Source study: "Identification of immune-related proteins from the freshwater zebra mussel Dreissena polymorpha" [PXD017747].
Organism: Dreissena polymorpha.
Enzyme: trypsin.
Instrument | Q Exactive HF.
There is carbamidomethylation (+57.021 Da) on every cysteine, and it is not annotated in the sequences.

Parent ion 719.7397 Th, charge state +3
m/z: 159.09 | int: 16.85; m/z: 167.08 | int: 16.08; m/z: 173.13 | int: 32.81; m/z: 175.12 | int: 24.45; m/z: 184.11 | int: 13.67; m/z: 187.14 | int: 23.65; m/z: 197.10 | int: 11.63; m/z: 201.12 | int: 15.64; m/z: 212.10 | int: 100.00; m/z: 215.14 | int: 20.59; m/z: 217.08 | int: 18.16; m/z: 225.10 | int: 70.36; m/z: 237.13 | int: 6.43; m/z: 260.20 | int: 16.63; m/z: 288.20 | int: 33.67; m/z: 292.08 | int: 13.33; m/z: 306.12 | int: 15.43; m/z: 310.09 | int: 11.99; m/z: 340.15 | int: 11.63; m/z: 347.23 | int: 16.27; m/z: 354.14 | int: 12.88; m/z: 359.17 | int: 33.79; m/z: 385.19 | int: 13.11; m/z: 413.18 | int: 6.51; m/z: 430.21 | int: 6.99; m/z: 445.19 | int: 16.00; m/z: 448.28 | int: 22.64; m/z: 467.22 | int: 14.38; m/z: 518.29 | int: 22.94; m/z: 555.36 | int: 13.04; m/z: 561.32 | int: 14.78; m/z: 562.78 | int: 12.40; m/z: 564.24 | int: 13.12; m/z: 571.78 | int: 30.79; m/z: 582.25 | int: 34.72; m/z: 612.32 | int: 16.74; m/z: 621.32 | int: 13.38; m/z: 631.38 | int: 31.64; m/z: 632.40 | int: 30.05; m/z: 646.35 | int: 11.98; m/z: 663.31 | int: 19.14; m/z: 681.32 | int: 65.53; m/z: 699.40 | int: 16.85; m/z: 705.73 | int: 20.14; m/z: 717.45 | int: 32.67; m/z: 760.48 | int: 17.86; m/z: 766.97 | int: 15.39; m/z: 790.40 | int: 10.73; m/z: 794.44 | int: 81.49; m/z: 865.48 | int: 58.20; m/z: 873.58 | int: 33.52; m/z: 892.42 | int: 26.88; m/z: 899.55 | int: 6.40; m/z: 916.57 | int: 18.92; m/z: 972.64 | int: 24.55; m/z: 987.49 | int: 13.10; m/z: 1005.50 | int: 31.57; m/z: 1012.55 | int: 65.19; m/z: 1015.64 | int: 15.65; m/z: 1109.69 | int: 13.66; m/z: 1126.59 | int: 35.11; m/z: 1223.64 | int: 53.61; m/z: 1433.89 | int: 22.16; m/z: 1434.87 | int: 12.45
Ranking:
- HSEIDVPNLHVIK[Carbamyl]ALTSLK, probability 50%
Ions assigned:
m/z: 159.09 | int: 16.85 | ann: ?; m/z: 167.08 | int: 16.08 | ann: ?; m/z: 173.13 | int: 32.81 | ann: ?; m/z: 175.12 | int: 24.45 | ann: ?; m/z: 184.11 | int: 13.67 | ann: ?; m/z: 187.14 | int: 23.65 | ann: ?; m/z: 197.10 | int: 11.63 | ann: a2; m/z: 201.12 | int: 15.64 | ann: ?; m/z: 212.10 | int: 100.00 | ann: ?; m/z: 215.14 | int: 20.59 | ann: ?; m/z: 217.08 | int: 18.16 | ann: ?; m/z: 225.10 | int: 70.36 | ann: b2; m/z: 237.13 | int: 6.43 | ann: ?; m/z: 260.20 | int: 16.63 | ann: y2; m/z: 288.20 | int: 33.67 | ann: ?; m/z: 292.08 | int: 13.33 | ann: ?; m/z: 306.12 | int: 15.43 | ann: ?; m/z: 310.09 | int: 11.99 | ann: ?; m/z: 340.15 | int: 11.63 | ann: ?; m/z: 347.23 | int: 16.27 | ann: y3; m/z: 354.14 | int: 12.88 | ann: b3; m/z: 359.17 | int: 33.79 | ann: ?; m/z: 385.19 | int: 13.11 | ann: ?; m/z: 413.18 | int: 6.51 | ann: ?; m/z: 430.21 | int: 6.99 | ann: ?; m/z: 445.19 | int: 16.00 | ann: int. SEID; m/z: 448.28 | int: 22.64 | ann: y4; m/z: 467.22 | int: 14.38 | ann: b4; m/z: 518.29 | int: 22.94 | ann: ?; m/z: 555.36 | int: 13.04 | ann: ?; m/z: 561.32 | int: 14.78 | ann: int. PNLHV; m/z: 562.78 | int: 12.40 | ann: b10-18^2; m/z: 564.24 | int: 13.12 | ann: b5-18; m/z: 571.78 | int: 30.79 | ann: b10^2; m/z: 582.25 | int: 34.72 | ann: b5; m/z: 612.32 | int: 16.74 | ann: ?; m/z: 621.32 | int: 13.38 | ann: b11^2; m/z: 631.38 | int: 31.64 | ann: ?; m/z: 632.40 | int: 30.05 | ann: y6; m/z: 646.35 | int: 11.98 | ann: ?; m/z: 663.31 | int: 19.14 | ann: b6-18; m/z: 681.32 | int: 65.53 | ann: b6; m/z: 699.40 | int: 16.85 | ann: ?; m/z: 705.73 | int: 20.14 | ann: ?; m/z: 717.45 | int: 32.67 | ann: ?; m/z: 760.48 | int: 17.86 | ann: ?; m/z: 766.97 | int: 15.39 | ann: ?; m/z: 790.40 | int: 10.73 | ann: ?; m/z: 794.44 | int: 81.49 | ann: ?; m/z: 865.48 | int: 58.20 | ann: ?; m/z: 873.58 | int: 33.52 | ann: ?; m/z: 892.42 | int: 26.88 | ann: b8; m/z: 899.55 | int: 6.40 | ann: y8-17; m/z: 916.57 | int: 18.92 | ann: y8; m/z: 972.64 | int: 24.55 | ann: ?; m/z: 987.49 | int: 13.10 | ann: b9-18; m/z: 1005.50 | int: 31.57 | ann: b9; m/z: 1012.55 | int: 65.19 | ann: ?; m/z: 1015.64 | int: 15.65 | ann: y9; m/z: 1109.69 | int: 13.66 | ann: ?; m/z: 1126.59 | int: 35.11 | ann: ?; m/z: 1223.64 | int: 53.61 | ann: ?; m/z: 1433.89 | int: 22.16 | ann: ?; m/z: 1434.87 | int: 12.45 | ann: ?